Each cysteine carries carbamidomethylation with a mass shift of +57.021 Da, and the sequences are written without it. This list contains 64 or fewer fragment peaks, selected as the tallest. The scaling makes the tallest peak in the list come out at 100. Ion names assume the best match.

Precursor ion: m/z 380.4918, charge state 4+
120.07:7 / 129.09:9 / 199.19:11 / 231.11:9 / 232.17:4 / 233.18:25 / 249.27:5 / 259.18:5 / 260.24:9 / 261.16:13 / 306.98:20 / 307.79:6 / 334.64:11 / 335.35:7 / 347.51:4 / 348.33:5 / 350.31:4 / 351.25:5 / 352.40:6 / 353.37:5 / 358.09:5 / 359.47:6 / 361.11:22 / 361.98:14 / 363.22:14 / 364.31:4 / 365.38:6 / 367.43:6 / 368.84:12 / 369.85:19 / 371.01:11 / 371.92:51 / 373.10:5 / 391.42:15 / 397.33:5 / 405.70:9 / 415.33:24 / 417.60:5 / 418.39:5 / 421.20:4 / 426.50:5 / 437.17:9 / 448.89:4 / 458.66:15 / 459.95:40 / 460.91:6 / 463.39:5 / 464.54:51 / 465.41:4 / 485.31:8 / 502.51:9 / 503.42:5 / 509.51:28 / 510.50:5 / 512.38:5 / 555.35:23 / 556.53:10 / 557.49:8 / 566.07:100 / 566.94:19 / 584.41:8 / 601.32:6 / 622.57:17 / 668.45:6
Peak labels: 120.07: Imm-F | 129.09: y1-H2O+ | 199.19: y3++ | 259.18: b2-NH3+ | 260.24: y2+ | 306.98: y8+++ | 334.64: y6++ | 369.85: b6++ | 391.42: y7++ | 397.33: y3+ | 459.95: y8++ | 464.54: y12+++ | 502.51: b4+ or b9-H2O++ | 509.51: y9++ | 555.35: y5+ | 556.53: y5+ 13C | 566.07: y10++ | 584.41: b5-NH3+ | 601.32: b5+ | 622.57: y11++ | 668.45: y6+
Peptide: KFIIVHLLGTHIK
Probability correct: 99%
Modified residues: none
Error: -4.3 ppm
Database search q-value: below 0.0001
Precursor neutral mass: 1517.938 Da
Residues whose order the peaks leave open: G9-T10, I12-K13

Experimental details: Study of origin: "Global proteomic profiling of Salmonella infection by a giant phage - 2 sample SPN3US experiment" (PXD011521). The proteins underwent trypsin digestion. The mass spectrometer was LTQ Orbitrap Velos. Fragment m/z values are accurate only to about 0.5.